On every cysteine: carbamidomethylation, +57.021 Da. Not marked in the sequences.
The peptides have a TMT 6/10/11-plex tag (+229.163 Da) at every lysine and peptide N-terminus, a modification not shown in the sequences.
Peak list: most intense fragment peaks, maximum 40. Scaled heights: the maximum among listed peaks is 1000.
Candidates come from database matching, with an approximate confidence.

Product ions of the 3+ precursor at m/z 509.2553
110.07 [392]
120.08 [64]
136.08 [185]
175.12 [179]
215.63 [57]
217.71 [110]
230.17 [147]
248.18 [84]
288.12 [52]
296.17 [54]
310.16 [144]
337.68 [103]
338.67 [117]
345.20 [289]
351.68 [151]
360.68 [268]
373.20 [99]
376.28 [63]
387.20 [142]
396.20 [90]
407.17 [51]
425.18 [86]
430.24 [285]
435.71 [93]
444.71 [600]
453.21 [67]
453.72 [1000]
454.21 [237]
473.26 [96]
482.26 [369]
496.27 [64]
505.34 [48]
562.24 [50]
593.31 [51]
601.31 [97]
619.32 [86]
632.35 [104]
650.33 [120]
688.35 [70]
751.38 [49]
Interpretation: DQAGSSTGYPASR
ID confidence: confident, 99%
PTMs: only the fixed ones
Error: +4.5 ppm
Explained intensity: 29%
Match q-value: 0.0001
Neutral mass: 1524.744 Da
Stretches of unproven order: A3-G4, P10-S12
Fragment annotation: b1 345.20, y4 430.24, y9-H2O++ 454.21, Imm-Y 136.08, y1 175.12, whole tag 230.17, y6 650.33, b4 601.31, b2 473.26, b5 688.35, y4++ 215.63, y5 593.31, y7 751.38

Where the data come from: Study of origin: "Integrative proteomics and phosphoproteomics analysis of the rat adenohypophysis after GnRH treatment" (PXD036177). Source species: Rattus norvegicus. Conditions of this sample: material: adenohypophysis; multiplexed conditions: negative control and GnRH (gonadorelin) treated. Cleaved with trypsin. Run on Q Exactive HF, fragmented with HCD.